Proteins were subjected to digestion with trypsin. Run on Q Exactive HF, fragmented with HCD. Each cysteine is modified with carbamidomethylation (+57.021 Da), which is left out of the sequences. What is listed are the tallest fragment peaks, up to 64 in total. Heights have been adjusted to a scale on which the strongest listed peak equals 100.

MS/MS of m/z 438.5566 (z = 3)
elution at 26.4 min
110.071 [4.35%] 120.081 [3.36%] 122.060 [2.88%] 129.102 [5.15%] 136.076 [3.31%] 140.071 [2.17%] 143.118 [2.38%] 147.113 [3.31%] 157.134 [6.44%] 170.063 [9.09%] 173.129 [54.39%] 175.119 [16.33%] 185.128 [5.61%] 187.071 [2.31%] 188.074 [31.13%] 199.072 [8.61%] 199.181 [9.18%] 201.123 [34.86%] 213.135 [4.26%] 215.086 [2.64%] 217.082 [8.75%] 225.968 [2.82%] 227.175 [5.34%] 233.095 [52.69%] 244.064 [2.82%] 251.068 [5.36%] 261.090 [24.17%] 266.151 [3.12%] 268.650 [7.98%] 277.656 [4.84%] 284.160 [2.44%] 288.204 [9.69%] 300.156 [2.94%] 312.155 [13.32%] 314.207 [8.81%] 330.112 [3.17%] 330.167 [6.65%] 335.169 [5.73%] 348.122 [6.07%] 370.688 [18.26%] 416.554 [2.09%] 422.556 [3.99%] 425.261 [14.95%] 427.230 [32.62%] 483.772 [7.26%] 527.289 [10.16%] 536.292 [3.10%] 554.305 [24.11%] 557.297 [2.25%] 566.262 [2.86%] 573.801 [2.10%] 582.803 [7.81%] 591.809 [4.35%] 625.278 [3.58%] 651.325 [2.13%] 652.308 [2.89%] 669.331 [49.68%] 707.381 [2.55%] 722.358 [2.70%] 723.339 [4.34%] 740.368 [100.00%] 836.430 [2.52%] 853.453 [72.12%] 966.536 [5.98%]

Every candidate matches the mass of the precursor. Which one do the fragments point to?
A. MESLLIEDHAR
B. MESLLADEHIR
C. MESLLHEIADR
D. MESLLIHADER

B: MESLLADEHIR. b and y ion matches: 11 for A, 18 for B, 11 for C and 11 for D.

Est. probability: 99%
Fragment ions: 110.071 (imm. H) | 157.134 (internal-LA-CO) | 173.129 (internal-SL-CO) | 175.119 (y1) | 185.128 (internal-LA) | 187.071 (internal-AD) | 199.072 (internal-ES-H2O) | 199.181 (internal-LL-CO) | 201.123 (internal-SL) | 213.135 (y3 2+) | 217.082 (internal-ES) | 227.175 (internal-LL) | 233.095 (a2) | 261.090 (b2) | 268.650 (y4-H2O 2+) | 277.656 (y4 2+) | 288.204 (y2) | 300.156 (internal-LAD) | 312.155 (internal-ESL-H2O) | 314.207 (internal-SLL) | 330.112 (b3-H2O) | 330.167 (internal-ESL) | 335.169 (y5 2+) | 348.122 (b3) | 370.688 (y6 2+) | 425.261 (y3) | 427.230 (y7 2+) | 483.772 (y8 2+) | 527.289 (y9 2+) | 536.292 (y4-H2O) | 554.305 (y4) | 582.803 (y10-H2O 2+) | 591.809 (y10 2+) | 651.325 (y5-H2O) | 652.308 (y5-NH3) | 669.331 (y5) | 722.358 (y6-H2O) | 723.339 (y6-NH3) | 740.368 (y6) | 836.430 (y7-NH3) | 853.453 (y7) | 966.536 (y8)